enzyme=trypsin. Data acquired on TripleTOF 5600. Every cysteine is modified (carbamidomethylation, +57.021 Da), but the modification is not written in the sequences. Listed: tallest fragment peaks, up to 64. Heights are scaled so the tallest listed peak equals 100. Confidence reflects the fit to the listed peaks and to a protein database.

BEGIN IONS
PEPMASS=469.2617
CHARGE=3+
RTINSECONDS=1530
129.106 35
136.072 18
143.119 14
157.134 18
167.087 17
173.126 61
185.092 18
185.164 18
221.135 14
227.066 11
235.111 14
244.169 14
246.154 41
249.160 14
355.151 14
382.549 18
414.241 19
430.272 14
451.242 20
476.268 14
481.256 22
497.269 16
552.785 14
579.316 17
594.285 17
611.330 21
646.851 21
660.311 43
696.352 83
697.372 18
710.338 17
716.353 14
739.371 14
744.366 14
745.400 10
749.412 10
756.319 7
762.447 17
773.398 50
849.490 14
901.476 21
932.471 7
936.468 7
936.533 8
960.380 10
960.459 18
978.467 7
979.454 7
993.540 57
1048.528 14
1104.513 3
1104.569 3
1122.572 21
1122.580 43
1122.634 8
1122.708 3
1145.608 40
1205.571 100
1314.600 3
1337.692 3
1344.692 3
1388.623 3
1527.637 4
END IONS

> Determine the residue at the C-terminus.
Lysine, K.

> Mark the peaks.
244.169 = y2, 430.272 = y4, 762.447 = y7, 849.490 = y8, 936.533 = y9, 993.540 = y10, 497.269 = y10²⁺, 1122.580 = y11, 611.330 = y12²⁺, 646.851 = y13²⁺, 1104.569 = y11-H2O, 552.785 = y11-H2O²⁺, 1145.608 = b12-NH3, 157.134 = a2

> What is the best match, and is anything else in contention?
LAVEGSSGFKVSPK - secure